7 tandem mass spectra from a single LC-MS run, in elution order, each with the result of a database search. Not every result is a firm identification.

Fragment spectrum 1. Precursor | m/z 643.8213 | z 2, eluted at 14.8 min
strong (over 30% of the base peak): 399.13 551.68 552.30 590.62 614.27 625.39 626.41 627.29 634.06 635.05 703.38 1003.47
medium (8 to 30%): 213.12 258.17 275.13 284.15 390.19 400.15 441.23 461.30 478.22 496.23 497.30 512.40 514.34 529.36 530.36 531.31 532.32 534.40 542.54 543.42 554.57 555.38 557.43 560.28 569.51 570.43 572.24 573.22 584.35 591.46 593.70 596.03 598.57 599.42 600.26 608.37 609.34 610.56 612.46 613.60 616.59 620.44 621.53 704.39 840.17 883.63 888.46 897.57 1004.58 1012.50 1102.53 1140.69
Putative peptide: AIVDGQGNAADQK - high, 99%
Marked peaks:
- 258.17: y2-NH3
- 275.13: y2
- 284.15: b3
- 390.19: y3
- 399.13: b4
- 400.15: b4+i
- 461.30: y4
- 532.32: y5
- 551.68: y11(2+)
- 584.35: b6
- 608.37: y12(2+)
- 703.38: y7
- 704.39: y7+i
- 888.46: y9
- 897.57: b10
- 1003.47: y10
- 1004.58: y10+i
- 1012.50: b11
- 1102.53: y11
- 1140.69: b12

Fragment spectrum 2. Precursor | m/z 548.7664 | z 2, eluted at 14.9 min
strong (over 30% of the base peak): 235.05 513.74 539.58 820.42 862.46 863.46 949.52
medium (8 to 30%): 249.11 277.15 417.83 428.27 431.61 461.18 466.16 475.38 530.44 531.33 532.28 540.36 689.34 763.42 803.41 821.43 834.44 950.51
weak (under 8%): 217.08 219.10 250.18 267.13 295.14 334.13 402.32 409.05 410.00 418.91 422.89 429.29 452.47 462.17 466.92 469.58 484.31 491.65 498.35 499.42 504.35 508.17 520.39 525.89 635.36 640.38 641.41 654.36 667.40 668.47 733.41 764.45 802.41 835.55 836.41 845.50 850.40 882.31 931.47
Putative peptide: YISRDQVSE - high, 99%
Marked peaks:
- 217.08: y2-H2O
- 235.05: y2
- 249.11: a2
- 277.15: b2
- 334.13: y3
- 475.38: b8(2+)
- 520.39: b4
- 539.58: parent-H2O(2+)
- 635.36: b5
- 733.41: y6
- 763.42: b6
- 764.45: b6+i
- 802.41: y7-H2O
- 803.41: y7-NH3
- 820.42: y7
- 821.43: y7+i
- 834.44: a7
- 845.50: b7-NH3
- 862.46: b7
- 863.46: b7+i
- 931.47: b8-H2O
- 949.52: b8
- 950.51: b8+i

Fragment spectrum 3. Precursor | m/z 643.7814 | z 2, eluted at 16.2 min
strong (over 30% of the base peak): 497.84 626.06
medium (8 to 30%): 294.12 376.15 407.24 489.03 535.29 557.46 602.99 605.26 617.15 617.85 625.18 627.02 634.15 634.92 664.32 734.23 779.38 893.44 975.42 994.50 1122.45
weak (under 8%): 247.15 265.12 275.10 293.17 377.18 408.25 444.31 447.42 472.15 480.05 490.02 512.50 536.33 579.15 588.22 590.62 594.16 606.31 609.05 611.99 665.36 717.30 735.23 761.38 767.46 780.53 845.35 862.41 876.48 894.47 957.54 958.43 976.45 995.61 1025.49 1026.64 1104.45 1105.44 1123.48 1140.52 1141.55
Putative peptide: EYTNDEQLM(+15.99)K - high, 99%
Marked peaks:
- 265.12: a2
- 275.10: b2-H2O
- 293.17: b2
- 294.12: y2
- 376.15: b3-H2O
- 407.24: y3
- 408.25: y3+i
- 497.84: y8(2+)
- 535.29: y4
- 536.33: y4+i
- 605.26: b5-H2O
- 634.92: parent-H2O(2+)
- 664.32: y5
- 665.36: y5+i
- 734.23: b6-H2O
- 761.38: y6-H2O
- 779.38: y6
- 780.53: y6+i
- 862.41: b7-H2O
- 876.48: y7-NH3
- 893.44: y7
- 894.47: y7+i
- 975.42: b8-H2O
- 994.50: y8
- 995.61: y8+i
- 1122.45: b9-H2O

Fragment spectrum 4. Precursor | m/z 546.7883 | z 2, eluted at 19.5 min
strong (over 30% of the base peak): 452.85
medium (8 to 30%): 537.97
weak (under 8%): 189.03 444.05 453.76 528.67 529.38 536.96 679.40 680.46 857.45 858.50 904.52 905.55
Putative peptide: STPQGFNTLK - low, 60%
Marked peaks:
- 452.85: y8(2+)
- 537.97: parent-H2O(2+)
- 679.40: y6
- 904.52: y8
- 905.55: y8+i

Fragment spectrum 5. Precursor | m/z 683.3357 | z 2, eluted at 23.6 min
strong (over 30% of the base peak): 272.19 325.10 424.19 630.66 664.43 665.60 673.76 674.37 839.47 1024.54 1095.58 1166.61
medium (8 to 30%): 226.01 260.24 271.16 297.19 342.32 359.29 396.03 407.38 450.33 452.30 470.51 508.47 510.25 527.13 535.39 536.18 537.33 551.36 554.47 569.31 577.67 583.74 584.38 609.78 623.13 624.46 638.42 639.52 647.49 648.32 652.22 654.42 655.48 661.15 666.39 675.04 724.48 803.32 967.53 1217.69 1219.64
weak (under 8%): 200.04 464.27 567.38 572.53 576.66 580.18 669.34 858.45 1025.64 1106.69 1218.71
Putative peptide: AQAAGQDTDTFIK - high, 99%
Marked peaks:
- 200.04: b2
- 260.24: y2
- 271.16: b3
- 342.32: b4
- 407.38: y3
- 508.47: y4
- 510.25: b6-NH3
- 583.74: y11(2+)
- 674.37: parent-H2O(2+)
- 724.48: y6
- 839.47: y7
- 858.45: b9
- 967.53: y8
- 1024.54: y9
- 1025.64: y9+i
- 1095.58: y10
- 1106.69: b11
- 1166.61: y11
- 1219.64: b12

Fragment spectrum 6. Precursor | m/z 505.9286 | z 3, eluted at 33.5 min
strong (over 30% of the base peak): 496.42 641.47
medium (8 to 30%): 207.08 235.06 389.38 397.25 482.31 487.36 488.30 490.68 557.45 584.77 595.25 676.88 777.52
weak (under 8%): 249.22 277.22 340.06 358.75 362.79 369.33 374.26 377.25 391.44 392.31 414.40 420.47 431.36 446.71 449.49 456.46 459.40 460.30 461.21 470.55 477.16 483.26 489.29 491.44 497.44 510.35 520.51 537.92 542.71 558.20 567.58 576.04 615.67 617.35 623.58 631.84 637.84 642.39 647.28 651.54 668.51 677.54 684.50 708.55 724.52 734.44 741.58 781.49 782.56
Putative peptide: YALQ(+0.98)VYPEEFKK - high, 98%
Marked peaks:
- 207.08: a2
- 235.06: b2
- 389.38: y6(2+)
- 477.16: b4
- 584.77: y9(2+)
- 641.47: y10(2+)
- 777.52: y6

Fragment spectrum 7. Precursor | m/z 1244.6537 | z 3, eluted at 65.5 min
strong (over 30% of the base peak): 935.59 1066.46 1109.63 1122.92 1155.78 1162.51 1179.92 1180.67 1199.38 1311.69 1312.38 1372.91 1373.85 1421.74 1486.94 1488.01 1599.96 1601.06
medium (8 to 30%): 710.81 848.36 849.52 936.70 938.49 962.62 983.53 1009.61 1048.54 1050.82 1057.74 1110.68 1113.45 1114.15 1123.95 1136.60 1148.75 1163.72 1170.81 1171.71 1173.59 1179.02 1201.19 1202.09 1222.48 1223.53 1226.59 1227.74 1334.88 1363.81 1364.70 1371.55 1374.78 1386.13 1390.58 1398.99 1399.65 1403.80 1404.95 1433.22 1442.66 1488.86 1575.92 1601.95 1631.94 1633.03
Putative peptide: LEELGVHAIM(+15.99)PGASPIGSGQ(+0.98)GILN(+0.98)PLNLSFIIEQAK - very low, 25%; else LEELGVHAIM(+15.99)PGASPIGSGQGILN(+0.98)PLNLSFIIEQAK via the M+1 peak - very low, 20%; else LEELGVHAIM(+15.99)PGASPIGSGQ(+0.98)GILNPLN(+0.98)LSFIIEQAK - very low, 15%; else LEELGVHAIM(+15.99)PGASPIGSGQ(+0.98)GILNPLNLSFIIEQAK via the M+1 peak - very low, 15%
Marked peaks, assuming the first:
- 848.36: y7
- 935.59: y8
- 936.70: y8+i
- 962.62: b9
- 1048.54: y9
- 1057.74: b22-H2O(2+)
- 1066.46: b22(2+)
- 1109.63: b10
- 1110.68: b10+i
- 1114.15: b23-H2O(2+)
- 1122.92: b23(2+)
- 1162.51: y10
- 1171.71: b24-H2O(2+)
- 1312.38: y26(2+)
- 1334.88: b13
- 1372.91: y12
- 1373.85: y12+i
- 1386.13: y27(2+)
- 1399.65: b28(2+)
- 1403.80: b14-H2O
- 1404.95: b14-H2O+i
- 1421.74: b14
- 1442.66: y28(2+) or b29(2+)
- 1601.06: y14
- 1601.95: y14+i
- 1631.94: b16
- 1633.03: b16+i

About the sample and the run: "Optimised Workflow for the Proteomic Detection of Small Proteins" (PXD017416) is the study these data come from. The origin of the sample is Bacillus subtilis subsp. subtilis str. 168. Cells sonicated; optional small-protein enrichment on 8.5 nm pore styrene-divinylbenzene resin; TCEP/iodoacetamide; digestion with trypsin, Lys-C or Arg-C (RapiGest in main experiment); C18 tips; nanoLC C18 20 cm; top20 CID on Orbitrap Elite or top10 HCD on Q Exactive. For digestion, trypsin was used. How were the ions fragmented? By CID. Low-resolution MS/MS; allow 0.5 m/z on fragment masses.